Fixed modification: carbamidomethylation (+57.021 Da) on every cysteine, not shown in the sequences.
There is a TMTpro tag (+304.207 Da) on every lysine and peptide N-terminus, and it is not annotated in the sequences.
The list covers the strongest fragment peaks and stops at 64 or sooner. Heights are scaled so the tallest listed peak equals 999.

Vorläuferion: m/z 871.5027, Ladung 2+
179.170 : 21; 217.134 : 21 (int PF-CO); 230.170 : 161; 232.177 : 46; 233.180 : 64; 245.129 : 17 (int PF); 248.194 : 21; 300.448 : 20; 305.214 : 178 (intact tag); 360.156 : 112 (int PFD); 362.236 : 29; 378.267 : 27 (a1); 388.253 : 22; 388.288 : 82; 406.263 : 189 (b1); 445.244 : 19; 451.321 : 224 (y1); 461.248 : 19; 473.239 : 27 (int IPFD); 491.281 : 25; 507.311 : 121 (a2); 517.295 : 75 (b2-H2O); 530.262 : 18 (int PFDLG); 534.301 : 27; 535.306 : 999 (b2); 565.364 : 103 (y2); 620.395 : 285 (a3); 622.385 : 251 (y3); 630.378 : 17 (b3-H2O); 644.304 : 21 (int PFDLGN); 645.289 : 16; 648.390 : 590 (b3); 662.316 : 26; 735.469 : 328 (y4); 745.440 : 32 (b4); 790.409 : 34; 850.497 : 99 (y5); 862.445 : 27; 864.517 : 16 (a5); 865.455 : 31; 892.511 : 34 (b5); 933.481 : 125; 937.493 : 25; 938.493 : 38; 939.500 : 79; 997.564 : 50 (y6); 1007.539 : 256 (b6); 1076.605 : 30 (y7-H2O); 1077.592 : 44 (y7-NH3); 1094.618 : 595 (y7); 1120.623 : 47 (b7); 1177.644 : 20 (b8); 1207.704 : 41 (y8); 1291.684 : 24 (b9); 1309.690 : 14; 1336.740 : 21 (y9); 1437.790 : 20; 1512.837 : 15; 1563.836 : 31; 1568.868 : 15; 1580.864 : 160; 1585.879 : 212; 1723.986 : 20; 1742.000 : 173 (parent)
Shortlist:
  TEIPFDLGNK | 0.99
Mods: only the fixed ones
Chemical formula: C67[13C]14H130N14[15N]4O23
Error: +0.1 ppm
Share of listed intensity explained: 78%
Backbone bonds with an ion: 9 of 9
Species: Homo sapiens
Neutral mass: 1740.991 Da
Order taken from the database: none

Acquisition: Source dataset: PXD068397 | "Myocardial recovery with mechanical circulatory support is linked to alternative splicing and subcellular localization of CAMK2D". The sample was obtained from Homo sapiens. Heart tissue reduced/alkylated (TCEP, chloroacetamide), SP3 Lys-C/trypsin digestion, TiO2 then Fe-NTA phosphopeptide enrichment, TMTpro labelling, high-pH reversed-phase fractionation into 12 fractions, nanoLC C18 on Q Exactive HF-X, DDA top15 HCD. enzyme=trypsin. MS instrument: Q Exactive HF-X. Fragments with a clear isotope pattern were recalculated as singly charged ions.